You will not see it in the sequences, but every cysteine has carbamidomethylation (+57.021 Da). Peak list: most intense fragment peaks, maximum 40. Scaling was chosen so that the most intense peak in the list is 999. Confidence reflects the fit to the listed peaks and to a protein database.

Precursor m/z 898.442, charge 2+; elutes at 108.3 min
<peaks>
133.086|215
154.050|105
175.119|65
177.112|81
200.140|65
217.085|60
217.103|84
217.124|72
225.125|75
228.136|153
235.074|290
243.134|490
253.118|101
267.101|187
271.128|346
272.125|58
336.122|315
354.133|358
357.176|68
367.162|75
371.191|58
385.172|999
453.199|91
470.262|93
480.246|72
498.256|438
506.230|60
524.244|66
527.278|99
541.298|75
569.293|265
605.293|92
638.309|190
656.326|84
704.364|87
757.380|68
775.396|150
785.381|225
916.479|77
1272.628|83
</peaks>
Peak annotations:
267.10 → y2
354.13 → y3
453.20 → y4
271.13 → b2
385.17 → b3
498.26 → b4
569.29 → b5
656.33 → b6
916.48 → b8
336.12 → y3-H2O
506.23 → y5-H2O
605.29 → y6-H2O
253.12 → b2-H2O
367.16 → b3-H2O
480.25 → b4-H2O
638.31 → b6-H2O
785.38 → b7-H2O
243.13 → a2
357.18 → a3
470.26 → a4
541.30 → a5
200.14 → int IN-CO
228.14 → int IN
235.07 → int SM(ox)
371.19 → int IEQ
Proposed sequence: (ac)-DINLASFIEQVAVSM(ox)T - 85%; else anything else - 15%
Modifications: acetylation on the N-terminus and oxidation on M15
Molecular formula: C78H126N18O28S
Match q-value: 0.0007
Organism: Mus musculus
Order taken from the database: D1-I2, F7-I8, E9-A12, M15-T16

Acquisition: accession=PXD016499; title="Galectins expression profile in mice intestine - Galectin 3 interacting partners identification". The specimen is from Mus musculus. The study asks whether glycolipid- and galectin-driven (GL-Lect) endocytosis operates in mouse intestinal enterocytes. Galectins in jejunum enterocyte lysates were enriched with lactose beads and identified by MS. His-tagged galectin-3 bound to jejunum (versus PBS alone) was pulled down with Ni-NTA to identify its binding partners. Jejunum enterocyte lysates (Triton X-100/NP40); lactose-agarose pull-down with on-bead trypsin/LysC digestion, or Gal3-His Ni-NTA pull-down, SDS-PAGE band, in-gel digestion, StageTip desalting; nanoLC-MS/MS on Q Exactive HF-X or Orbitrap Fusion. The proteins had been digested by trypsin. The technique used to fragment the peptides was HCD.